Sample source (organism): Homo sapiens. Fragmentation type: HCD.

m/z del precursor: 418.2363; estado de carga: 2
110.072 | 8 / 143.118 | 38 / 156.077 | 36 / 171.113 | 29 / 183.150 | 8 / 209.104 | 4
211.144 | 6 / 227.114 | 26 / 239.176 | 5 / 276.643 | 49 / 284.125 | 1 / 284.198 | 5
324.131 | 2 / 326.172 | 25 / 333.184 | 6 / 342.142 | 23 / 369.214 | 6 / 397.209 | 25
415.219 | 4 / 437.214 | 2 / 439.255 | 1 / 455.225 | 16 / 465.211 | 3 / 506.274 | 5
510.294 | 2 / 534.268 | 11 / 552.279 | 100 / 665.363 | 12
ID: GIIPLDAH, near certain
Formula: C38H62N10O11 | Measured neutral mass: 834.458 Da
Fragment assignments: [(156.077, "y1"), (227.114, "y2"), (342.142, "y3"), (455.225, "y4"), (552.279, "y5"), (276.643, "y5^2"), (665.363, "y6"), (333.184, "y6^2"), (171.113, "b2"), (284.198, "b3"), (209.104, "y2-H2O"), (324.131, "y3-H2O"), (437.214, "y4-H2O"), (534.268, "y5-H2O"), (143.118, "a2"), (183.150, "internal IP-CO"), (211.144, "internal IP"), (326.172, "internal PLD"), (397.209, "internal PLDA"), (439.255, "internal IPLD"), (110.072, "Imm-H")]